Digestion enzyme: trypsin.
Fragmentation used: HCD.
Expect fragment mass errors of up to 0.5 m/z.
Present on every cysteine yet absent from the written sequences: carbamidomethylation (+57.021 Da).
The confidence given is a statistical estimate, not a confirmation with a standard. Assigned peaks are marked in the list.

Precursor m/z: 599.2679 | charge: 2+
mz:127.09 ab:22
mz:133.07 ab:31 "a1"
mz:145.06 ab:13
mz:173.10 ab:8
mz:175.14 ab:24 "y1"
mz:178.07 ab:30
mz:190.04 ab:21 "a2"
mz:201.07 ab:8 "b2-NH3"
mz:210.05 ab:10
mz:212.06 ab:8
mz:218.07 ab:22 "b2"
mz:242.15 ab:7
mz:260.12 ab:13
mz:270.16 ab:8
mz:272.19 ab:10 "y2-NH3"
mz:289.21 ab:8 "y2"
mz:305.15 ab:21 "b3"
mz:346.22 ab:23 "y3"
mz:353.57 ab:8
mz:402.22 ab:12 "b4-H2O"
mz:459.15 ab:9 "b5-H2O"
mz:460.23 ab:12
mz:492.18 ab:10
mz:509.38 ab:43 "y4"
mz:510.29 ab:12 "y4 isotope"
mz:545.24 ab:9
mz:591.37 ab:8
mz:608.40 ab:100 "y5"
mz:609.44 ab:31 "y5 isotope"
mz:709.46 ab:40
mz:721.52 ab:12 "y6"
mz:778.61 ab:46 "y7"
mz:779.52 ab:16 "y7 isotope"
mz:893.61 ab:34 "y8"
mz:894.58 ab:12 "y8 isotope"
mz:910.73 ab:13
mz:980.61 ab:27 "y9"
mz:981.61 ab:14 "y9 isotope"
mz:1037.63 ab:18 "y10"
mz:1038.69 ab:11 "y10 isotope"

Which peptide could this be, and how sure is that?
CGSDGIVYGNR, probability 99%

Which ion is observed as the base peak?
m/z 608.40 is labelled y5, which refers to the last 5 residues (VYGNR), charge 1+.

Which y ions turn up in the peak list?
y1, y2, y3, y4, y5, y6, y7, y8, y9 and y10.

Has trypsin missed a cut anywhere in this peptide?
None.